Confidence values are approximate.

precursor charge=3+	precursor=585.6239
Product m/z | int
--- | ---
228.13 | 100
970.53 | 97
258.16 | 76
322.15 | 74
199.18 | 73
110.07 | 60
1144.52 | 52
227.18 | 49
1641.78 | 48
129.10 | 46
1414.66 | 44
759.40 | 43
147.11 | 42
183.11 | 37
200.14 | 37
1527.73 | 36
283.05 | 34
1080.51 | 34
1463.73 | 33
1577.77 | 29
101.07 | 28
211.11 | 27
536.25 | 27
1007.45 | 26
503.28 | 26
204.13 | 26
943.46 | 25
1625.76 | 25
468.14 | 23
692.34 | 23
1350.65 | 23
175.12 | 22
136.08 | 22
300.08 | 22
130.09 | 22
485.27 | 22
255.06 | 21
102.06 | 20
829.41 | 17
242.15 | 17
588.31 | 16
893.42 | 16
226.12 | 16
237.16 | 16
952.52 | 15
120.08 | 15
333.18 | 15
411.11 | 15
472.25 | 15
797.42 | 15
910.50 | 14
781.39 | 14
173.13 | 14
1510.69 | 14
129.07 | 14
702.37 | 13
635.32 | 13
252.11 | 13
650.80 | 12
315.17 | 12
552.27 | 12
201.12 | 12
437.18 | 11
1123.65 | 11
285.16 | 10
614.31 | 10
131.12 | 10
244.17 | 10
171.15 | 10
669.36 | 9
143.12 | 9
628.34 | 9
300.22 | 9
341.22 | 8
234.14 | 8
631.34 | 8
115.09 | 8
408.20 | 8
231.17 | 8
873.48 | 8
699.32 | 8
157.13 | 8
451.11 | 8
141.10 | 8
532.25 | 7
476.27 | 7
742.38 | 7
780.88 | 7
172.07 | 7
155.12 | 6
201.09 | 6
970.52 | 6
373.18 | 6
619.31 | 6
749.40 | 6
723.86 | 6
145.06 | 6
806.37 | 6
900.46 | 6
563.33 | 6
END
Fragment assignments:
* 175.12 = y1
* 322.15 = y2
* 437.18 = y3
* 536.25 = y4
* 635.32 = y5
* 692.34 = y6
* 806.37 = y7
* 893.42 = y8
* 1007.45 = y9
* 1144.52 = y10
* 650.80 = y12^2+
* 1414.66 = y13
* 1527.73 = y14
* 1641.78 = y15
* 228.13 = b2
* 341.22 = b3
* 258.16 = y2-64
* 373.18 = y3-64
* 472.25 = y4-64
* 628.34 = y6-64
* 742.38 = y7-64
* 943.46 = y9-64
* 1350.65 = y13-64
* 699.32 = y13-17^2+
* 1463.73 = y14-64
* 1510.69 = y14-17
* 1577.77 = y15-64
* 211.11 = b2-17
* 552.27 = b11-17^2+
* 200.14 = a2
* 285.16 = int. LNG
* 408.20 = int. NGVH
* 110.07 = imm. H
Sequences that fit:
* INLNGVHNSNGVVDM(ox)R (prob. 0.99)
Modifications: oxidation on M15
Share of listed intensity explained: 43%
Source protein: Ubiquitin-conjugating enzyme E2 variant 1 (ube2v1, A0A8M1N817)
Position in protein: 88-103
Measured neutral mass: 1753.850 Da
Order not shown by the fragments: G5-V6

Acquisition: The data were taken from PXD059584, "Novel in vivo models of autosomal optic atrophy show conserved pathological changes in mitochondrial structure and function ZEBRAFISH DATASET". organism=Danio rerio. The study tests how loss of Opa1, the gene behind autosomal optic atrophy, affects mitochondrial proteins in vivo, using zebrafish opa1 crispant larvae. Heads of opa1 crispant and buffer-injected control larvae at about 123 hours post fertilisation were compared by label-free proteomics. Peptides were generated by digestion with trypsin. The spectra were recorded on Q Exactive. Fragment m/z values are singly charged equivalents where a charge could be assigned, and as recorded otherwise.